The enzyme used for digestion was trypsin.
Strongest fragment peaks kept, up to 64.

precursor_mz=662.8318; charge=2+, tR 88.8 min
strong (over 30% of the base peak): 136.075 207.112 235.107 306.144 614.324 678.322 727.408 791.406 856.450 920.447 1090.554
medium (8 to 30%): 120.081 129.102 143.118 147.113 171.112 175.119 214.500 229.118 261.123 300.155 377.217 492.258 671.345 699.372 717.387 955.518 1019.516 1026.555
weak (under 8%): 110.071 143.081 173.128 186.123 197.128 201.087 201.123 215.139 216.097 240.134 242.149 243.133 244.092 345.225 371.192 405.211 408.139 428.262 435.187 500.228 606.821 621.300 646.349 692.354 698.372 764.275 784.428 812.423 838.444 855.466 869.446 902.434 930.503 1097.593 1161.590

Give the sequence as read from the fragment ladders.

Neutral mass 1323.649 Da (precursor m/z 662.8318, 2+).

y series, read from the C-terminus, beginning at water plus a proton (19.018):
y1 175.119: +156.101 = R
y3 345.225: +170.106 = tentatively A + V, or G + L/I, order unknown
y4 492.258: +147.033 = M(+15.99)
y5 621.300: +129.042 = E
y6 678.322: +57.022 = G
y7 791.406: +113.084 = L/I
y8 920.447: +129.041 = E
y9 1019.516: +99.069 = V
y10 1090.554: +71.038 = A
y11 1161.590: +71.036 = A
Delta mass, final y ion to intact peptide (MH+): 163.07 = Y

b fragments, read from the N-terminus, starting with one proton (1.007):
b2 235.107: +234.100 = tentatively A + Y, or F + S, or H + P, order unknown
b3 306.144: +71.037 = A
b4 405.211: +99.067 = V

Reading, N- to C-terminus: YAAVELGEM[+15.9949](170.106 Da)R (unresolved stretches are given as masses). Any L could be I.

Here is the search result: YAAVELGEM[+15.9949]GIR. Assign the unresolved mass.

The gap of 170.106 is GI, calculated 170.106.
The peptide's calculated mass is 1323.649 Da.

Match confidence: very high
Identified fragments: {"136.075": "imm(Y)", "143.081": "int(AA)", "143.118": "int(AV-CO)", "171.112": "int(AV)", "175.119": "y1", "201.123": "int(VE-CO)", "207.112": "a2", "215.139": "int(EL-CO)", "229.118": "int(VE)", "235.107": "b2", "242.149": "int(AAV)", "243.133": "int(EL)", "300.155": "int(AVE)", "306.144": "b3", "345.225": "y3", "371.192": "int(AAVE)", "377.217": "a4", "405.211": "b4", "428.262": "y4-CH4SO", "492.258": "y4", "614.324": "y6-CH4SO", "621.300": "y5", "678.322": "y6", "727.408": "y7-CH4SO", "791.406": "y7", "856.450": "y8-CH4SO", "902.434": "y8-H2O", "920.447": "y8", "955.518": "y9-CH4SO", "1019.516": "y9", "1026.555": "y10-CH4SO", "1090.554": "y10", "1097.593": "y11-CH4SO", "1161.590": "y11"}
Likely interfering peptide: KAQASGQLAAENVATQLER, charge 3, m/z 662.35; its peaks: y5 646.349, b7 671.345, y6 717.387, b8 784.428, b9 855.466, y8 930.503